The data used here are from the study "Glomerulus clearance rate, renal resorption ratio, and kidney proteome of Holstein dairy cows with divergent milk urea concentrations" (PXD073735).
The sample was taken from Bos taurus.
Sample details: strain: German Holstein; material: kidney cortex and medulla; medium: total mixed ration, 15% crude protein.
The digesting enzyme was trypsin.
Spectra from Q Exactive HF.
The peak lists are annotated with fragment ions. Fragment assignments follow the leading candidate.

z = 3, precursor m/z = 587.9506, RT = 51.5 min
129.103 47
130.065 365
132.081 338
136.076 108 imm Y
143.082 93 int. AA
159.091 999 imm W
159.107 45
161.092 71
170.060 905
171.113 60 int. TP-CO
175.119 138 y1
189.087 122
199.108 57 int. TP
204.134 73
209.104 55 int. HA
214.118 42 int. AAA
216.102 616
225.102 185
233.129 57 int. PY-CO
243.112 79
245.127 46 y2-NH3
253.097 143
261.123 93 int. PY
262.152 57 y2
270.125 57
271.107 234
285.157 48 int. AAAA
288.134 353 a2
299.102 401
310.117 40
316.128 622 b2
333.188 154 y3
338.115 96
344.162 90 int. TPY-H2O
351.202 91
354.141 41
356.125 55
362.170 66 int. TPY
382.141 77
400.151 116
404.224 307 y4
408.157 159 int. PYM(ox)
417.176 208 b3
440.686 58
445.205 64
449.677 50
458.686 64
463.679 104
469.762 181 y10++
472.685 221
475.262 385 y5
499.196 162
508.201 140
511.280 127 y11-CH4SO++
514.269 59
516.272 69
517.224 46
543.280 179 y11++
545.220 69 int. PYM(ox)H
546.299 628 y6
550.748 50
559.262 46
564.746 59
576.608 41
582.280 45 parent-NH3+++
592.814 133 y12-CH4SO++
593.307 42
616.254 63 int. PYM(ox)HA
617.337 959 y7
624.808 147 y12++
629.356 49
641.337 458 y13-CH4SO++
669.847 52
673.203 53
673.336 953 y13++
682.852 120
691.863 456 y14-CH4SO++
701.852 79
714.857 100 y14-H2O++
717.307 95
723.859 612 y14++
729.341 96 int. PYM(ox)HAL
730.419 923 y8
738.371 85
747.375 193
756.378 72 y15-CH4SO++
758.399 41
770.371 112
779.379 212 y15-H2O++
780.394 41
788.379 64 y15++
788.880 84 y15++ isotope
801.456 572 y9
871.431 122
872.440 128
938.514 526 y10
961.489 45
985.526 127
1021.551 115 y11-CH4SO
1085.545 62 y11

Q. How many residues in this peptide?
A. 16 residues.

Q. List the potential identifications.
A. WETPYM(ox)HALAAAAASR [99%]

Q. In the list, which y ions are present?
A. y1, y2, y3, y4, y5, y6, y7, y8, y9, y10, y11, y12, y13, y14 and y15.

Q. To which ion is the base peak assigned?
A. m/z 159.091 = imm W; the immonium ion of tryptophan.

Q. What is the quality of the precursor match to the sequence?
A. From the calculated m/z, 587.9508, an error of -0.3 ppm follows.